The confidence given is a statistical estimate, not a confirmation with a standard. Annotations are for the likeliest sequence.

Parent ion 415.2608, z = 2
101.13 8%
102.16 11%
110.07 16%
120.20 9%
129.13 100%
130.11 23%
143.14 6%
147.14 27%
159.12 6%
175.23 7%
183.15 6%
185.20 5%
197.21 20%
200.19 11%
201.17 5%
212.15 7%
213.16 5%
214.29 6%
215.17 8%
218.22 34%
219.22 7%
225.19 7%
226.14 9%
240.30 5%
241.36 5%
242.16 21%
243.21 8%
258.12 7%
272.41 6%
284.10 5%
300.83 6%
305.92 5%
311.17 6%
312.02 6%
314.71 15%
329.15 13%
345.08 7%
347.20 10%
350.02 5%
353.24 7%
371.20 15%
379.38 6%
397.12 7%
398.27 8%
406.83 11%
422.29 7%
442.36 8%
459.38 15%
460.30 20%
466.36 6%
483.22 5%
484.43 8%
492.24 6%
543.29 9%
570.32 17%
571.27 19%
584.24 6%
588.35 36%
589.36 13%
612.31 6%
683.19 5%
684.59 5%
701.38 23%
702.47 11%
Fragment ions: 147.14 -> y1 +K, 218.22 -> y2 +A, 459.38 -> y4 +LK, 588.35 -> y5 +E, 242.16 -> b2 +LQ, 371.20 -> b3 +E, 484.43 -> b4 +L, 612.31 -> b5 +K, 129.13 -> y1-18, 200.19 -> y2-18, 329.15 -> y3-17, 442.36 -> y4-17, 225.19 -> b2-17, 353.24 -> b3-18, 466.36 -> b4-18, 589.36 -> y5 iso1
Top candidate: LQELKAK
Confidence: moderate
Could also be: none
Neutral mass: 828.507 Da

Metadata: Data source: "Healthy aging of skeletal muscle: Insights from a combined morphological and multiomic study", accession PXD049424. The sample comes from Homo sapiens. The sample: material: skeletal muscle biopsy; clinical group: healthy (no neuromuscular disorder); extract: whole tissue protein lysate, tryptic digest. The proteins underwent trypsin digestion. Spectra from Orbitrap Fusion Lumos, fragmentation method HCD. Fragment m/z values are accurate only to about 0.5.